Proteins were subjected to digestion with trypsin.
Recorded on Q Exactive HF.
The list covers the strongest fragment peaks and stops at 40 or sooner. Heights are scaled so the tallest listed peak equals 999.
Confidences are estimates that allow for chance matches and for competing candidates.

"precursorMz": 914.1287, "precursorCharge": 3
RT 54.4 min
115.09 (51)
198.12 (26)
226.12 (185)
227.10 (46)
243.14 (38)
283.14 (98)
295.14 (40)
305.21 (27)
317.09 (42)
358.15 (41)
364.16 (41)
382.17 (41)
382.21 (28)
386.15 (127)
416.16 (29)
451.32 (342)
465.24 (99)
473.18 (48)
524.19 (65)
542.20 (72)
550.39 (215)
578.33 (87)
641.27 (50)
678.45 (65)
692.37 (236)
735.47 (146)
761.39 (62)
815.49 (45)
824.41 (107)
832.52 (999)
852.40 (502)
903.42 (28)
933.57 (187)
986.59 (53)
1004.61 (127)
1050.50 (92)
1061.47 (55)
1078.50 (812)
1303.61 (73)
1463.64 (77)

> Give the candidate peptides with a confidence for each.
(tmtpro)-C(cam)LNC(cam)PEPQC(cam)SSVATPGQVK(tmtpro) (confidence 0.99)

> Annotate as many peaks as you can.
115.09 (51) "none"
198.12 (26) "int. PQ-CO"
226.12 (185) "int. PQ"
227.10 (46) "int. PE"
243.14 (38) "none"
283.14 (98) "int. PGQ"
295.14 (40) "none"
305.21 (27) "intact tag"
317.09 (42) "none"
358.15 (41) "none"
364.16 (41) "none"
382.17 (41) "none"
382.21 (28) "int. PGQV"
386.15 (127) "int. PQC(cam)"
416.16 (29) "none"
451.32 (342) "y1"
465.24 (99) "b1"
473.18 (48) "int. PQC(cam)S"
524.19 (65) "none"
542.20 (72) "none"
550.39 (215) "y2"
578.33 (87) "b2"
641.27 (50) "none"
678.45 (65) "y3"
692.37 (236) "b3"
735.47 (146) "y4"
761.39 (62) "none"
815.49 (45) "y5-NH3"
824.41 (107) "a4"
832.52 (999) "y5"
852.40 (502) "b4"
903.42 (28) "none"
933.57 (187) "y6"
986.59 (53) "y7-H2O"
1004.61 (127) "y7"
1050.50 (92) "a6"
1061.47 (55) "b6-NH3"
1078.50 (812) "b6"
1303.61 (73) "b8"
1463.64 (77) "b9"

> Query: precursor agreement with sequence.
Since the calculated m/z is 914.1286, the error works out to +0.1 ppm.

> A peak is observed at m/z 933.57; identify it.
m/z 933.57 is identified as y6, representing the last 6 residues (TPGQVK), charge 1+.

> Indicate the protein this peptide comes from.
E3 ubiquitin-protein ligase RNF14 (Rnf14, A6J3G1), residues 267 to 285 (not unique: other genes encoding it, 1).

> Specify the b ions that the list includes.
b1, b2, b3, b4, b6, b8 and b9.